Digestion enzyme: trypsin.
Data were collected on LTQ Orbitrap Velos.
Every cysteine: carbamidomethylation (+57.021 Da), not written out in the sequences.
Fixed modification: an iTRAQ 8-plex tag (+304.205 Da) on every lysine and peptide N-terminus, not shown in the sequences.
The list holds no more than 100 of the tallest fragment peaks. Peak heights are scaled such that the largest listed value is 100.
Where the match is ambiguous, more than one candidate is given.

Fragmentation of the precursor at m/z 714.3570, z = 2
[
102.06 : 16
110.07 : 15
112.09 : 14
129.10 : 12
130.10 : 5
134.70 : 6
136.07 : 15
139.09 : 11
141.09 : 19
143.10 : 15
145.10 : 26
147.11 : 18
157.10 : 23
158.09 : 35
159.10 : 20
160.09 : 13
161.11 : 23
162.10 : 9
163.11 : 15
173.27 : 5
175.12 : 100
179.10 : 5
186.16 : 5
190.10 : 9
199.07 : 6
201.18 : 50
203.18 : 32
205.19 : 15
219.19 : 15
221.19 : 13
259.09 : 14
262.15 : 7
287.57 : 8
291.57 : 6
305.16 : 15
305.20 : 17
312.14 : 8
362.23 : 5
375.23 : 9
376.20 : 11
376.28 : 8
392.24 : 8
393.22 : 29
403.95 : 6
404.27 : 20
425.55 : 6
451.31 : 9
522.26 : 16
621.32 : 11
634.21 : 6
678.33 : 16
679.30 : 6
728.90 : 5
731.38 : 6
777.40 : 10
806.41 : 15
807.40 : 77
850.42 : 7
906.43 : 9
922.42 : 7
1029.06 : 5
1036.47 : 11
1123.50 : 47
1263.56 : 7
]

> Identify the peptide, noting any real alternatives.
1. SNDGVEQ[Deamidated]AFR [firm, 99%]

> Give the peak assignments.
175.12	y1
807.40	y7
158.09	y1-NH3
393.22	y3
678.33	b4
102.06	imm. E
522.26	y4
305.16	y2-NH3
112.09	imm. R-NH3
621.32	b3
376.20	y3-NH3
1036.47	y9
777.40	b5
392.24	b1
922.42	y8

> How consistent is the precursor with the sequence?
The calculated m/z equals 714.3570; accordingly, the error equals -0.1 ppm.

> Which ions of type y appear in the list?
y1, y3, y4, y7, y8 and y9.

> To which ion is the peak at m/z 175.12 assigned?
Ion y1 is the peak at m/z 175.12: the last residue (R), charge 1+.